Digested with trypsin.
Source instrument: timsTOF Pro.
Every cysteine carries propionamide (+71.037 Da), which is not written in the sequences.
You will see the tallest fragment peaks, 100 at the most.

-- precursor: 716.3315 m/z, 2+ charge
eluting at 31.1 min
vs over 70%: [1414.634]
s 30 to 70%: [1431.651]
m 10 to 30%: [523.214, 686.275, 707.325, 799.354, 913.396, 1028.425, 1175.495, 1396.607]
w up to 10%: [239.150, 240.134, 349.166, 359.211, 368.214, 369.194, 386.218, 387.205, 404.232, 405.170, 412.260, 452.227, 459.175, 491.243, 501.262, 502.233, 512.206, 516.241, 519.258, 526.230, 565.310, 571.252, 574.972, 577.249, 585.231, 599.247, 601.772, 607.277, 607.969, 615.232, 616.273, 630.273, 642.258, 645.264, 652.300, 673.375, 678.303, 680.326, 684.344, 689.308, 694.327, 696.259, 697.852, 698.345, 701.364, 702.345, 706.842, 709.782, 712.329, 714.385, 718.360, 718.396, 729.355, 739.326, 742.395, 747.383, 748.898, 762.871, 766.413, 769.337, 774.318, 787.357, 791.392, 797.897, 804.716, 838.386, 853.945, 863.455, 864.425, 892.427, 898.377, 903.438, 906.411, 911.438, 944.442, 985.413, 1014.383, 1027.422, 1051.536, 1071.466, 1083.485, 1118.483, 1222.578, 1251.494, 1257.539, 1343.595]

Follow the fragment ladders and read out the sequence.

For the precursor at m/z 716.3315 in charge state 2+, the neutral mass is 1430.648 Da.

y ladder from the C-terminus, baseline water + proton = 19.018:
y2 349.166: +330.148 = a gap that may be C(+71.04) + R (this step gives no order)
y3 523.214: +174.048 = C(+71.04)
y4 686.275: +163.061 = Y
y5 799.354: +113.079 = L/I
y6 913.396: +114.042 = N
y7 1028.425: +115.029 = D
y8 1175.495: +147.070 = F
From the last y ion up to MH+: 256.16 = a gap that may be K + Q (this step gives no order)

b ladder as read from the N-terminus, with a proton (1.007) as the base:
b 404.232: +403.225 = residues not identified by this step
b 519.258: +115.026 = D
b 1083.485: +564.227 = residues not identified by this step
b 1257.539: +174.054 = C(+71.04)
Subtracting water and the last b ion from MH+: 156.11 = R

From these steps alone: {256.16}FDNLYCCR. Read L as L or I.

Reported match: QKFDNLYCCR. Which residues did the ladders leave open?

- QK: calculated 256.154, observed 256.16
The whole peptide comes to 1430.643 Da, against 1430.648 measured.

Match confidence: 0.99
Peak identities: 1431.651 (prec); 1175.495 (y8); 707.325 (prec-H2O^2); 686.275 (y4); 1028.425 (y7); 913.396 (y6); 523.214 (y3); 799.354 (y5); 652.300 (y9^2); 239.150 (b2-H2O); 349.166 (y2); 502.233 (b4-NH3); 616.273 (b5-NH3); 404.232 (b3); 729.355 (b6-NH3); 387.205 (b3-NH3); 386.218 (b3-H2O); 240.134 (b2-NH3); 519.258 (b4); 892.427 (b7-NH3); 1083.485 (b8); 1257.539 (b9)